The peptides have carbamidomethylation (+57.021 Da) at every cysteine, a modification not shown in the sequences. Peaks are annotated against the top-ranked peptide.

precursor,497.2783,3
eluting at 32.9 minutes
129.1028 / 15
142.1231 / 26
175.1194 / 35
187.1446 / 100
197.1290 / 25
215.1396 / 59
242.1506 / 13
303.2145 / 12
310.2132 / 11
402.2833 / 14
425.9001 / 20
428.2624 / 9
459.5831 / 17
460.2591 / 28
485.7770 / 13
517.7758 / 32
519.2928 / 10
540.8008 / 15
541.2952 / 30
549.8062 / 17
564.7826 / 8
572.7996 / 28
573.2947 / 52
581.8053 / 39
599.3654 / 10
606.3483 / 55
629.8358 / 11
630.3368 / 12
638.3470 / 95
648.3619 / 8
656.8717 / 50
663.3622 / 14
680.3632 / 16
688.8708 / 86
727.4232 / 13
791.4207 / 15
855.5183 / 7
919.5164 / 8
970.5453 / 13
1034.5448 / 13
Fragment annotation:
y1	175.1194
y2	303.2145
y3	402.2833
y5	663.3622
y6	791.4207
y7	919.5164
y7^2	460.2591
y8	1034.5448
y8^2	517.7758
y9^2	581.8053
y10^2	638.3470
y10^3	425.9001
y11^2	688.8708
y11^3	459.5831
b2	215.1396
y5-64	599.3654
y6-64	727.4232
y7-64	855.5183
y7-64^2	428.2624
y8-64	970.5453
y8-64^2	485.7770
y9-64^2	549.8062
y9-18^2	572.7996
y9-17^2	573.2947
y10-64^2	606.3483
y10-17^2	629.8358
y11-64^2	656.8717
y11-17^2	680.3632
b2-18	197.1290
b3-18	310.2132
a2	187.1446
int. LQ	242.1506
y10-17^2 13C	630.3368
Possible sequences:
- ITLQDKQNM(+15.99)VKR | confident, 99%
Modified residues: oxidation on M9 | Molecular formula: C62H112N20O20S | Monoisotopic mass: 1488.8082 Da | Backbone bonds with an ion: 10 of 11 | Source protein: Sorting nexin-9 (SNX9, Q9Y5X1) | Residues: 529-540 | Protein's organism: Homo sapiens | Precursor neutral mass: 1488.813 Da | Order taken from the database: N8-M9

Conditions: Species: Homo sapiens. Proteins were cut into peptides with trypsin. Spectra were acquired by HCD fragmentation.